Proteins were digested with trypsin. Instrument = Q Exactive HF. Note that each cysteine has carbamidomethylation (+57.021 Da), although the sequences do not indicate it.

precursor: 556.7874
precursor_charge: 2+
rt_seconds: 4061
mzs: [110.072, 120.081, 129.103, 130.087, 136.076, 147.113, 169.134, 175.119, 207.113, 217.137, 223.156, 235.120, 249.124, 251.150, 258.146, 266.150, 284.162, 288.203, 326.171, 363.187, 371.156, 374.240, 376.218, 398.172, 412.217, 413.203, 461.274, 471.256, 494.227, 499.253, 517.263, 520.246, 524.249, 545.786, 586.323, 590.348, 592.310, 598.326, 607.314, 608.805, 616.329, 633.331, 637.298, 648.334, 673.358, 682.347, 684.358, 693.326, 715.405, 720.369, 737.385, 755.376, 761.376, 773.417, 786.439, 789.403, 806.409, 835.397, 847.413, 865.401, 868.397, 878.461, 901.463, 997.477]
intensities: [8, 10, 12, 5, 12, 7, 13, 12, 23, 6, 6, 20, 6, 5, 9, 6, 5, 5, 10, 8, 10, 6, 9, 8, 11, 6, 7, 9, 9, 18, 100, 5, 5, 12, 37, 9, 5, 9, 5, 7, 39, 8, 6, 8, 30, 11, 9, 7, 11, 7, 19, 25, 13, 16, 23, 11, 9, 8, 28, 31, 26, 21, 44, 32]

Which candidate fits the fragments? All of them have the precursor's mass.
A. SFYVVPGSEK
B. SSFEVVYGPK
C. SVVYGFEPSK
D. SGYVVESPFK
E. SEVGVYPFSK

Selected: A, SFYVVPGSEK. b and y ion matches: 7 for A, 1 for B, 2 for C, 2 for D and 1 for E.

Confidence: secure
Assigned peaks:
F immonium	120.081
y(1)-H2O	129.103
y(1)-NH3	130.087
Y immonium	136.076
y(1)	147.113
a(2)	207.113
y(2)-H2O	258.146
y(3)	363.187
internal PGSE	371.156
b(3)	398.172
y(5)-H2O	499.253
y(5)	517.263
y(6)-H2O	598.326
y(6)	616.329
y(7)	715.405
y(8)	878.461
Looks chimeric with: LPDLSPVENK, charge 2, m/z 556.30; its peaks: b(3) 326.171, y(5) 586.323, y(7) 786.439, y(8) 901.463